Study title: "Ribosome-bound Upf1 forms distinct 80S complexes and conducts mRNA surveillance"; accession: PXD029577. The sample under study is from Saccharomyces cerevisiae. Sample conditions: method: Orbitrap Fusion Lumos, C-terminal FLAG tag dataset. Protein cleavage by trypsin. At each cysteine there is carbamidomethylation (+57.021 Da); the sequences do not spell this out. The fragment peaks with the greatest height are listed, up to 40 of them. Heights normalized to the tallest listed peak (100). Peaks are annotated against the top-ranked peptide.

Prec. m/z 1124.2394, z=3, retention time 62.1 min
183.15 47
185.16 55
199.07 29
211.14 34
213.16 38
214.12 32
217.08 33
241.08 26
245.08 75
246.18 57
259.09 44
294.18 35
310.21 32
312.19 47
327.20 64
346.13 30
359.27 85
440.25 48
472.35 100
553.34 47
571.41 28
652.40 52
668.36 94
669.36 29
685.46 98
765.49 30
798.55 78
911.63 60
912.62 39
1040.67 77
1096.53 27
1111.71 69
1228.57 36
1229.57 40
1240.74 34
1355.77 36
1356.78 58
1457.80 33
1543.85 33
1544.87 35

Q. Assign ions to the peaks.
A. y2 +VK = 246.18; y3 +L = 359.27; y4 +L = 472.35; y5 +V = 571.41; y6 +N = 685.46; y7 +I = 798.55; y8 +L = 911.63; y9 +E = 1040.67; y10 +A = 1111.71; y11 +E = 1240.74; y12 +D = 1355.77; y14 +ST = 1543.85; b2 +VL = 213.16; b3 +P = 310.21; b6 +LTQ = 652.40; b7 +L = 765.49; a2 = 185.16; int LP-CO = 183.15; int ES-H2O = 199.07; int LP = 211.14; int NV = 214.12; int ES = 217.08; int EE-H2O = 241.08; int ED = 245.08; int EE = 259.09; int PLT-H2O = 294.18; int PLT = 312.19; int INV = 327.20; int EES = 346.13; int PLTQ = 440.25; int PLTQLD = 668.36; y12 iso1 = 1356.78; y14 iso1 = 1544.87

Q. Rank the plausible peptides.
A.
1. VLPLTQLDSTQEDEEESTDEAELINVLLVK, near certain